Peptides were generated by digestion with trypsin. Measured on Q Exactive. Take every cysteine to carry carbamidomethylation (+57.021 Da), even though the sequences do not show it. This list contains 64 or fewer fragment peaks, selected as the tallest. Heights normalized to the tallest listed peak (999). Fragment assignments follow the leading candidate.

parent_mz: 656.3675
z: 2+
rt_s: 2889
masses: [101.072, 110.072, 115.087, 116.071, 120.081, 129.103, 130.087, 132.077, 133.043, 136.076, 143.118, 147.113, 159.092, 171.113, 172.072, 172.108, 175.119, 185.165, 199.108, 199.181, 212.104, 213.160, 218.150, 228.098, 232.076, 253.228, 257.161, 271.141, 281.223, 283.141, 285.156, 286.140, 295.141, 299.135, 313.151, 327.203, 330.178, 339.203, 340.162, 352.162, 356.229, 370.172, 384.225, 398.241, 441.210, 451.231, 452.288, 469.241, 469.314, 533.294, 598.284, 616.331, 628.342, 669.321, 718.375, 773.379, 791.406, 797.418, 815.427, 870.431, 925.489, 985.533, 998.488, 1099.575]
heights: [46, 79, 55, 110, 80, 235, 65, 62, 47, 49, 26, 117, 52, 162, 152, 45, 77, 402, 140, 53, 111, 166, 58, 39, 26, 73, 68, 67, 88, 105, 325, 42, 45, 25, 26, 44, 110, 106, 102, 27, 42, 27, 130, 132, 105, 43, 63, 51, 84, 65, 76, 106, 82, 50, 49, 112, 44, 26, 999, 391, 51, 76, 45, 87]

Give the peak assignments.
815.43: y8, 185.17: a2, 285.16: NGL internal, 129.10: y1-H2O, 213.16: b2, 384.23: b4, 147.11: y1, 283.14: PGQ internal, 1099.58: y11, 598.28: PGQSVE internal, 985.53: y10, 271.14: VNG internal, 130.09: y1-NH3, 533.29: y5, 218.15: y2, 469.24: PGQSV internal, 718.38: y7, 101.07: immonium Q, 327.20: b3, 356.23: a4, 370.17: PGQS internal, 797.42: y8-H2O

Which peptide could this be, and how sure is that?
LVNGLPGQSVEAK
Match confidence: near certain
Competing matches: none

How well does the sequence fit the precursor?
Calculation gives m/z 656.3670, hence an error of +0.8 ppm.

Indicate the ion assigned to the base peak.
At m/z 815.427 the ion is y8, which denotes the last 8 residues (PGQSVEAK), charge 1+.

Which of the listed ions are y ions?
y1, y2, y5, y7, y8, y10 and y11.

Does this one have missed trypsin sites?
None were missed.